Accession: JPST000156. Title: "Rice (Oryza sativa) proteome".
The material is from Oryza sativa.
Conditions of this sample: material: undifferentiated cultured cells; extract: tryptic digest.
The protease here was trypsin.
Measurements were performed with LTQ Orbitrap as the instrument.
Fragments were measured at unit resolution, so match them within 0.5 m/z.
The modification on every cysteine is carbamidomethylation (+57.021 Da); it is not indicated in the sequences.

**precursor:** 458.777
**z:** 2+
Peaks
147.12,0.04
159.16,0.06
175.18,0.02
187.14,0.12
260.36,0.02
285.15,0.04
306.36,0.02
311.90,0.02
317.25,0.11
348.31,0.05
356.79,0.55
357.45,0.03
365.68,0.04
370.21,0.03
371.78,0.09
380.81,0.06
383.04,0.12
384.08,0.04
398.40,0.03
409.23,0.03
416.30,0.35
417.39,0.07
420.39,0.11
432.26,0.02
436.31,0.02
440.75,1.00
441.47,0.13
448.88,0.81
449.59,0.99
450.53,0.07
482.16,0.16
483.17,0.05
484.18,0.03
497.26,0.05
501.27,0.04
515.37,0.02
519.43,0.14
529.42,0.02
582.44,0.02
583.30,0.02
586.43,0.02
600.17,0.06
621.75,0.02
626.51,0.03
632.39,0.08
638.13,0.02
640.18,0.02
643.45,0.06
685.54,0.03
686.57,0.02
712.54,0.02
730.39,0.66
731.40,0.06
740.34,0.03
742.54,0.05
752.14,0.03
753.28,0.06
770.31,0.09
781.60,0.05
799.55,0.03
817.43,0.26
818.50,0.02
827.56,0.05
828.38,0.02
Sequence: VSSNIVGIK, probability 99%
Modifications: none
Theoretical neutral mass: 915.5389 Da
Matched intensity: 49%
Bond coverage: 7 of 8
Precursor neutral mass: 915.539 Da
Stretches of unproven order: G7-I8
Matched peaks: precursor-H2O++ = 449.59, y7+ = 730.39, y7-H2O++ = 356.79, y4+ = 416.30, y8+ = 817.43, b2+ = 187.14, y3+ = 317.25, b8+ = 770.31, y4+ isotope = 417.39, y7+ isotope = 731.40, a2+ = 159.16, y6+ = 643.45, y7++ = 365.68, b5+ = 501.27, y1+ = 147.12, y8++ = 409.23, b4-H2O+ = 370.21, y8-H2O+ = 799.55, y5+ = 529.42, y8+ isotope = 818.50